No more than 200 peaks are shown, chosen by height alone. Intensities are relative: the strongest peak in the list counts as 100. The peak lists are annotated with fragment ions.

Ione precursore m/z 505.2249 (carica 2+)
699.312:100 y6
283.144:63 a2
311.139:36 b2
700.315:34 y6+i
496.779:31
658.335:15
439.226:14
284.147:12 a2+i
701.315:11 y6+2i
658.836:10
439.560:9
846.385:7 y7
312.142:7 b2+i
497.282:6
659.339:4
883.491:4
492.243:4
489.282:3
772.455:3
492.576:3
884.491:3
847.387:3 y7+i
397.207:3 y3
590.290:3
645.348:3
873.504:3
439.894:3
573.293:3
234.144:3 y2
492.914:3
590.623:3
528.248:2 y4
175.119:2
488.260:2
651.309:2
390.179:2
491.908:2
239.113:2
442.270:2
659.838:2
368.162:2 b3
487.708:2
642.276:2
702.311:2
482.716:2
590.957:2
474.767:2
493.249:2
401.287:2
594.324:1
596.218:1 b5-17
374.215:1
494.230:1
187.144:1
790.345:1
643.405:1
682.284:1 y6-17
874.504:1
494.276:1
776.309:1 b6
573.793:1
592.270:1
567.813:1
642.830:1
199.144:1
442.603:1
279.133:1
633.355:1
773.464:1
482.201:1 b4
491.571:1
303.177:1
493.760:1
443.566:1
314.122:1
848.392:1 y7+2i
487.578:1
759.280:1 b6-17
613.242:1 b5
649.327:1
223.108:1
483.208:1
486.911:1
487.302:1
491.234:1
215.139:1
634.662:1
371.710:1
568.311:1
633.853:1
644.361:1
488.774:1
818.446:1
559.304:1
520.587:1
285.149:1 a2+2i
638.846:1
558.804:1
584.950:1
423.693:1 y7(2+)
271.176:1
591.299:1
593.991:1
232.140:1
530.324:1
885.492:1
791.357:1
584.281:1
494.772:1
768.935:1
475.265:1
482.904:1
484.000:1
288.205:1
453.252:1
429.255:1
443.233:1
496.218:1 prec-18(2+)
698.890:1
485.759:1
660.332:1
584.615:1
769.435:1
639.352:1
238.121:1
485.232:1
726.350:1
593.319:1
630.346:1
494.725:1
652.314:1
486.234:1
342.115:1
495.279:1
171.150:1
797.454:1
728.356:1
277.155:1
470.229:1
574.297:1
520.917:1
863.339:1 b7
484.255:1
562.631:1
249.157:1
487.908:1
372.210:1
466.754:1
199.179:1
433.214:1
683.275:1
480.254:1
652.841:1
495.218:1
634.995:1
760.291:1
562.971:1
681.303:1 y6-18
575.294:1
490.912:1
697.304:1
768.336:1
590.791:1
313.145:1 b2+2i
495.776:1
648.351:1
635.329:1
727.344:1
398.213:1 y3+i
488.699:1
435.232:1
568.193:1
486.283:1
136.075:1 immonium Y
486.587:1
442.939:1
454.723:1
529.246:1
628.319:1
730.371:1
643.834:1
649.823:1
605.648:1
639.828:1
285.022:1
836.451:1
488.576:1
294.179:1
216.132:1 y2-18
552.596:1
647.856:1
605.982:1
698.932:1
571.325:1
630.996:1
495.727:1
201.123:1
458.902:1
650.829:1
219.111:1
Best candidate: YFGNMYSK
Match confidence: confident
Modifications: none; Chemical formula: C47H64N10O13S; Monoisotopic mass: 1008.4375 Da; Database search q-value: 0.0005; Residues the ladder does not order: none

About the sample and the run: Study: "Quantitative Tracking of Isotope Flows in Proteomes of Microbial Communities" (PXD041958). The digesting enzyme was trypsin. Instrument used: LTQ Orbitrap Velos. Fragmentation used: CID.